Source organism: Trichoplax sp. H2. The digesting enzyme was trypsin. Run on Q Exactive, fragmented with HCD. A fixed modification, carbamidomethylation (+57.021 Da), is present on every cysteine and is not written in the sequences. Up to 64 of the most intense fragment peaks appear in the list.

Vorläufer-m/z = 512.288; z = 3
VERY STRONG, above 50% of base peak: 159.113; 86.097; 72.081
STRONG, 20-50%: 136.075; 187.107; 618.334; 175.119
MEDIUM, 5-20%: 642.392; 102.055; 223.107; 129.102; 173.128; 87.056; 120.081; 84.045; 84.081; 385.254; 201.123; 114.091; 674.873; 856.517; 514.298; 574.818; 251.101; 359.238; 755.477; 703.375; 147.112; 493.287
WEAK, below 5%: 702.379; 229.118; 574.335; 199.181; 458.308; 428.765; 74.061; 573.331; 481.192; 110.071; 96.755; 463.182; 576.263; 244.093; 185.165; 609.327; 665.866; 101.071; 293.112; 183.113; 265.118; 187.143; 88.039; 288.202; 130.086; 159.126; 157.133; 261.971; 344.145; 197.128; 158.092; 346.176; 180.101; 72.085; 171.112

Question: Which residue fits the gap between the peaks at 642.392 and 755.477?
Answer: Measured gap 113.085 versus residue mass 113.084: a match to leucine or isoleucine (L/I).

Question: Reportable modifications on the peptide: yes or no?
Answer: Negative.

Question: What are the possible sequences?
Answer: SVISYETIKEPLR (very high, 99%)

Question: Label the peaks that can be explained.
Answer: 175.12 (y1) | 288.20 (y2) | 385.25 (y3) | 514.30 (y4) | 642.39 (y5) | 755.48 (y6) | 856.52 (y7) | 428.77 (y7^2+) | 493.29 (y8^2+) | 574.82 (y9^2+) | 618.33 (y10^2+) | 674.87 (y11^2+) | 187.11 (b2) | 158.09 (y1-17) | 609.33 (y10-18^2+) | 665.87 (y11-18^2+) | 159.11 (a2) | 173.13 (IS-28 internal) | 183.11 (IS-18 internal) | 201.12 (IS internal) | 223.11 (SY-28 internal) | 251.10 (SY internal) | 265.12 (YE-28 internal) | 293.11 (YE internal) | 481.19 (SYET internal) | 72.08 (imm(V)) | 74.06 (imm(T)) | 84.05 (imm(E-18)) | 84.08 (imm(K-17)) | 86.10 (imm(L/I)) | 102.06 (imm(E)) | 136.08 (imm(Y))

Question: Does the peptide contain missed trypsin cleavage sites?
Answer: 1, C-terminal to K9.

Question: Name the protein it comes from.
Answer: ATP synthase subunit gamma (TRIADDRAFT_63188, B3RI33, Trichoplax adhaerens), residues 166 to 178.

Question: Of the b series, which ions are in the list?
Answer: b2.